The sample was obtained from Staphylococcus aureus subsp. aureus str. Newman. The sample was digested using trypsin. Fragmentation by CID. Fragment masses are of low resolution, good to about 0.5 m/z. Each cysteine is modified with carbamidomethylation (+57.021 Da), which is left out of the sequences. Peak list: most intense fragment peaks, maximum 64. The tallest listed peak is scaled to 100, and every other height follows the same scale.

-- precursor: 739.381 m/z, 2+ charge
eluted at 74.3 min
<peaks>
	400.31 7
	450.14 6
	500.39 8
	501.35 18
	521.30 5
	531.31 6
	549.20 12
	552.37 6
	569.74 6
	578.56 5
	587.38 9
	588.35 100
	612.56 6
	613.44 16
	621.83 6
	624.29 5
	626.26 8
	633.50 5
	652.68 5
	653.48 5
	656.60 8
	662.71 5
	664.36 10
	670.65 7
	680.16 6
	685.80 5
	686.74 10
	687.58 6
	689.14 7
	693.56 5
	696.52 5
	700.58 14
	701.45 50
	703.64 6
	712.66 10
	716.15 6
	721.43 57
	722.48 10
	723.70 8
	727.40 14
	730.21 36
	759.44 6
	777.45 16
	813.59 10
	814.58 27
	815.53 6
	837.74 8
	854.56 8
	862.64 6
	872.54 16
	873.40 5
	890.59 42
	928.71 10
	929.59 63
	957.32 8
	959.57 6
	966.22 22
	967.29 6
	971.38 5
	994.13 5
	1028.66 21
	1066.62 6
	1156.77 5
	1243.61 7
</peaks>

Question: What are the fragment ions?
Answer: y3 +NTR(+10) 400.31; y4 +T 501.35; y5 +S 588.35; y6 +I 701.45; y7 +L 814.58; y8 +D 929.59; y9 +V 1028.66; y10 +Q 1156.77; b4 450.14; b5 +V 549.20; b6 +D 664.36; b7 +L 777.45; b8 +I 890.59; y11-H2O++ 613.44; b5-H2O 531.31; b7-H2O 759.44; b8-H2O 872.54; b9-H2O 959.57; a5 521.30; prec-H2O++ 730.21; y7 isotope 815.53; b8-H2O isotope 873.40

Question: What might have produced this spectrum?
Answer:
1. FSSQVDLISTNTR(+10)	99%